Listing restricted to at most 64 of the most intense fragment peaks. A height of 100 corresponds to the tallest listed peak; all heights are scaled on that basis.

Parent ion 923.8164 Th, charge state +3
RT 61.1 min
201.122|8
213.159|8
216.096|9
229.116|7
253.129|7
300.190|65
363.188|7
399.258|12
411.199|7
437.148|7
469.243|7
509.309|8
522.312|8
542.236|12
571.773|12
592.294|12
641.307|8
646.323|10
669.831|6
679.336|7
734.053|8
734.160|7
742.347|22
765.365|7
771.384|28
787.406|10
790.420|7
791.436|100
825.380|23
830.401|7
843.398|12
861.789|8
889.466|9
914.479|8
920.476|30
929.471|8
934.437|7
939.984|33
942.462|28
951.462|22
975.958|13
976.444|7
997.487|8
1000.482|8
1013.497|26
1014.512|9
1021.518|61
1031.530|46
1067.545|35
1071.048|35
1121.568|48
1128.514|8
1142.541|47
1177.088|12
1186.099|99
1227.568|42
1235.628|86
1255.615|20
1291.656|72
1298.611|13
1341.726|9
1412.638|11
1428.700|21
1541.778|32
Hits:
* SVIVETVYTHVLHPYPTQITQSEK [0.99]
Theoretical neutral mass: 2768.4385 Da
Precursor error: -4.0 ppm
Share of listed intensity explained: 54%
Taxon: Homo sapiens
Annotated peaks:
201.122|8 internal TV
213.159|8 internal VI
216.096|9 internal QS
229.116|7 internal VE
253.129|7 ?
300.190|65 b3+
363.188|7 y3+
399.258|12 b4+
411.199|7 ?
437.148|7 ?
469.243|7 ?
509.309|8 ?
522.312|8 ?
542.236|12 ?
571.773|12 ?
592.294|12 y5+
641.307|8 ?
646.323|10 y11++
669.831|6 ?
679.336|7 ?
734.053|8 ?
734.160|7 ?
742.347|22 ?
765.365|7 ?
771.384|28 y13++
787.406|10 ?
790.420|7 ?
791.436|100 ?
825.380|23 ?
830.401|7 ?
843.398|12 ?
861.789|8 ?
889.466|9 y15++
914.479|8 ?
920.476|30 ?
929.471|8 ?
934.437|7 ?
939.984|33 y16++
942.462|28 ?
951.462|22 ?
975.958|13 ?
976.444|7 ?
997.487|8 ?
1000.482|8 ?
1013.497|26 ?
1014.512|9 y9-NH3+
1021.518|61 y17++
1031.530|46 y9+
1067.545|35 ?
1071.048|35 y18++
1121.568|48 y19++
1128.514|8 ?
1142.541|47 ?
1177.088|12 y20-H2O++
1186.099|99 y20++
1227.568|42 ?
1235.628|86 y21++
1255.615|20 ?
1291.656|72 y11+
1298.611|13 ?
1341.726|9 b12+
1412.638|11 ?
1428.700|21 y12+
1541.778|32 y13+

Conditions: Organism(s): Homo sapiens. MS/MS fragmentation: HCD.